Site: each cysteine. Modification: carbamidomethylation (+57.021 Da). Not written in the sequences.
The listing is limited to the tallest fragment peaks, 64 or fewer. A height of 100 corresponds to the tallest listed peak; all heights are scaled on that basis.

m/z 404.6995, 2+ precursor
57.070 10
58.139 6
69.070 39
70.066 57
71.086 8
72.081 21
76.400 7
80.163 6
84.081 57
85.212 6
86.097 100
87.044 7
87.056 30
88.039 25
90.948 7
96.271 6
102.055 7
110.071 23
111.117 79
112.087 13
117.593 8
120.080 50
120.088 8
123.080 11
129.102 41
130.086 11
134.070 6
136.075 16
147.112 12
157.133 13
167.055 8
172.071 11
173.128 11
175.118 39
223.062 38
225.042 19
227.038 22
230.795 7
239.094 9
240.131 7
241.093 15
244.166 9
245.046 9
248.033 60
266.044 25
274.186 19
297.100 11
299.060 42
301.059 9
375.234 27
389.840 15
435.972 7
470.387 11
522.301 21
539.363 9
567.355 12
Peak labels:
  175.118 y1
  274.186 y2
  375.234 y3
  522.301 y4
  172.071 b2
  87.056 a1
  72.081 V immonium
  88.039 D immonium
  112.087 R-NH3 immonium
  120.080 F immonium
Match: NGDFTVR
Chance of being right: 0.99
PTMs: none
Theoretical neutral mass: 807.3875 Da
Precursor mass error: -3.8 ppm
Explained intensity: 22%
Protein: histidine kinase (NITMOv2_2703, A0A0K2GE31)
Taxon: Nitrospira moscoviensis
Stretches of unproven order: N1-G2

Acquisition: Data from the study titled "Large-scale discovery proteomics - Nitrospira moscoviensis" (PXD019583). Source organism: Nitrospira moscoviensis. Sample conditions: run type: fraction series; strain: M-1; genome: NZ_CP011801.1; material: cells; medium: NOB mineral salts medium with nitrite; setting: membrane bioreactor, steady state; extract: soluble protein fraction, high pH reversed-phase fractionated; fraction: high pH fraction 8. The protein sample was treated with trypsin for digestion. The peptides were measured on Q Exactive.